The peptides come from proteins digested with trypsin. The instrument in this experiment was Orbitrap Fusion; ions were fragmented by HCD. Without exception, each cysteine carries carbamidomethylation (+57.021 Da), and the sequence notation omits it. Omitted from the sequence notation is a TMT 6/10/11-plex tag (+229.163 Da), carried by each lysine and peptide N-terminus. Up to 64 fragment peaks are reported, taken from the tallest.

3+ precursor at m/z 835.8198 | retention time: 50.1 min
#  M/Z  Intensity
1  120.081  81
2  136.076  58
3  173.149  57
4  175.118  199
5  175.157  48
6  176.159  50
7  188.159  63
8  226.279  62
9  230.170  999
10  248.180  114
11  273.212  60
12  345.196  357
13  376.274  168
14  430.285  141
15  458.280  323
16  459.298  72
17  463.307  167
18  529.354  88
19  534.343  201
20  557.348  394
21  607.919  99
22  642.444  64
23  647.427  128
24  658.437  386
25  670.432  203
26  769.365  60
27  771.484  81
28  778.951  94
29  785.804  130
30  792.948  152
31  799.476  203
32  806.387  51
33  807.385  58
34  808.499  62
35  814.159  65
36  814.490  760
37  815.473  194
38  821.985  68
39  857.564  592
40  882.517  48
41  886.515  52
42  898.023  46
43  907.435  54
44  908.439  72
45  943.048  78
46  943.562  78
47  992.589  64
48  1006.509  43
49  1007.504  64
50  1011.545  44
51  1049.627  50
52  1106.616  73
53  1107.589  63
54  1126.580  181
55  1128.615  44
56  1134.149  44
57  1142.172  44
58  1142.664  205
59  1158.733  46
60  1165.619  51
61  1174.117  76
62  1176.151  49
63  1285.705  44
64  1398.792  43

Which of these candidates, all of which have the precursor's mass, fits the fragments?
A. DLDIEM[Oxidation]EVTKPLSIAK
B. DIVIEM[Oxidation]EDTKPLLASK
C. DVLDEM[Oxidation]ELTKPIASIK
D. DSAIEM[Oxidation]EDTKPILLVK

Answer: B

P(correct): 0.99
Ion assignments:
  376.274 y(1)
  463.307 y(2)
  534.343 y(3)
  647.427 y(4)
  857.564 y(6)
  607.919 y(7)^2+
  658.437 y(8)^2+
  345.196 b(1)
  458.280 b(2)
  557.348 b(3)
  670.432 b(4)
  799.476 b(5)
  1126.580 b(8)-64
  430.285 a(2)
  529.354 a(3)
  771.484 a(5)
  814.490 prec-64^3+
  230.170 intact tag